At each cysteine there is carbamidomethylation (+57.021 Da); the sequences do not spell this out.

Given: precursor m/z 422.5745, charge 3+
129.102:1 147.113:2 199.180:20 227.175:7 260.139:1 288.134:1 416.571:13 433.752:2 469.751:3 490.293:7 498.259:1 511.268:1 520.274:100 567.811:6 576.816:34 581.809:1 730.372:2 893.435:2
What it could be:
- LLTTREELYK [0.90]
Chemical formula: C57H96N14O18
Monoisotopic mass: 1264.7027 Da
Error: -0.8 ppm
Intensity explained: 92%
Backbone bonds with an ion: 4 of 9
Measured neutral mass: 1264.702 Da
Residues whose order the peaks leave open: T4-Y9
Assigned peaks:
m/z 520.274: y8(2+)
m/z 576.816: y9(2+)
m/z 199.180: a2
m/z 416.571: prec-H2O(3+)
m/z 227.175: b2
m/z 567.811: y9-H2O(2+)
m/z 469.751: y7(2+)
m/z 147.113: y1
m/z 511.268: y8-H2O(2+)
m/z 129.102: y1-H2O

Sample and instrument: Experimental condition: run type: standard. Fragmentation = HCD. Origin: chemical peptide synthesis.